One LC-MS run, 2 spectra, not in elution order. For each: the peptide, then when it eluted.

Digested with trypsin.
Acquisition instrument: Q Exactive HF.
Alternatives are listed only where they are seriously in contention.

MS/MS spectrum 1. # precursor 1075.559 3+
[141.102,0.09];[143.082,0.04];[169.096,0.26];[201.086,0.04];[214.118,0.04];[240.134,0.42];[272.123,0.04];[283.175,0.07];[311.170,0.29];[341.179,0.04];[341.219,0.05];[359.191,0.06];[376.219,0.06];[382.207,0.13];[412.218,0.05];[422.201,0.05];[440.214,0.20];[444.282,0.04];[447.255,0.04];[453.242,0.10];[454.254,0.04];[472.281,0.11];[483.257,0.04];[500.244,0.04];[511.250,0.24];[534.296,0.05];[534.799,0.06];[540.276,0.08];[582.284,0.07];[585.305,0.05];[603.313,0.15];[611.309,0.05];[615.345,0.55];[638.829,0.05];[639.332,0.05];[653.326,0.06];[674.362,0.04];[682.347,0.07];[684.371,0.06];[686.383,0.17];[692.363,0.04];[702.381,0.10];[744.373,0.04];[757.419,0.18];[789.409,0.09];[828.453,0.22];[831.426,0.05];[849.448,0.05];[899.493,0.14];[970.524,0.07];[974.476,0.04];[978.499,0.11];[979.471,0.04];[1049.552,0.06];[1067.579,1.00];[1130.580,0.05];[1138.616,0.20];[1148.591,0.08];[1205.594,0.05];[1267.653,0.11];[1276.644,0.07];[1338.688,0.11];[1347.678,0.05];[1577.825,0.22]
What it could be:
#1 TGSLIMVFEVAGAASAAAPAAAEAPAAAAAPAASAAK, 0.99
Fragment assignments:
* 141.102 = internal AP-CO
* 143.082 = internal AA
* 169.096 = internal AP
* 201.086 = internal AE
* 214.118 = internal AAA
* 240.134 = internal AAP
* 272.123 = internal AAE
* 311.170 = internal AAAP
* 341.179 = b4-H2O
* 359.191 = b4
* 376.219 = y4
* 382.207 = internal PAAAA
* 440.214 = internal PAAAE
* 444.282 = a5
* 447.255 = y5
* 453.242 = internal PAAAAA
* 472.281 = b5
* 511.250 = internal PAAAEA
* 534.296 = y13++
* 534.799 = y13++ 13C
* 585.305 = b6-H2O
* 603.313 = b6
* 615.345 = y7
* 684.371 = b7-H2O
* 686.383 = y8
* 702.381 = b7
* 757.419 = y9
* 789.409 = y19++
* 828.453 = y10
* 849.448 = b8
* 899.493 = y11
* 970.524 = y12
* 978.499 = b9
* 1067.579 = y13
* 1130.580 = b11-H2O
* 1138.616 = y14
* 1148.591 = b11
* 1267.653 = y15
* 1276.644 = b13
* 1338.688 = y16
* 1347.678 = b14
* 1577.825 = y19
Retention time: 57.7 min

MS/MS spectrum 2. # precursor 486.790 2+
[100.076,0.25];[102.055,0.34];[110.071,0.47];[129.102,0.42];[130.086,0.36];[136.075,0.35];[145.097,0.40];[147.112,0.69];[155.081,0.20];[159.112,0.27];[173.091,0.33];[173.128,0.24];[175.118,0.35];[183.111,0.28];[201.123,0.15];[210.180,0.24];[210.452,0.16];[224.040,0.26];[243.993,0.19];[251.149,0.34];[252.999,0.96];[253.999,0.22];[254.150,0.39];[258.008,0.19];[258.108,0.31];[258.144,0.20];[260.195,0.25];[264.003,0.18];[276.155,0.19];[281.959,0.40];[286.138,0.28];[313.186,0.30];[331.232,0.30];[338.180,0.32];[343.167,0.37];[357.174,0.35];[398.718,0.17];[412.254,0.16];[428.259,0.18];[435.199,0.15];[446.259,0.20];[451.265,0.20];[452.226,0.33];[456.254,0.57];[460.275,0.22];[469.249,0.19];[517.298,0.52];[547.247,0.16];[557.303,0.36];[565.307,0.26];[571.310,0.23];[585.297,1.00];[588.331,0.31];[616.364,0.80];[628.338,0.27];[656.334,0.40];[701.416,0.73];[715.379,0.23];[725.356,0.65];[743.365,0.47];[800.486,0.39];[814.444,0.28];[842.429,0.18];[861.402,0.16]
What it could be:
#1 ATVLQAIEK, 0.99
Fragment assignments:
* 102.055 = Imm-E
* 129.102 = y1-H2O
* 130.086 = y1-NH3
* 145.097 = a2
* 147.112 = y1
* 155.081 = b2-H2O
* 173.091 = b2
* 254.150 = b3-H2O
* 258.144 = y2-H2O
* 276.155 = y2
* 313.186 = internal LQA
* 412.254 = internal VLQA
* 451.265 = y8++
* 460.275 = y4
* 571.310 = y5-NH3
* 588.331 = y5
* 701.416 = y6
* 800.486 = y7
Probable co-eluting peptide: RGEIEASVVADAIK (3+, m/z 486.60): y2 260.195, y3 331.232, y4 446.259, b4 456.254, y5 517.298, b5 585.297, y6 616.364, b6 656.334, b7 743.365, b8 842.429
Retention time: 34.8 min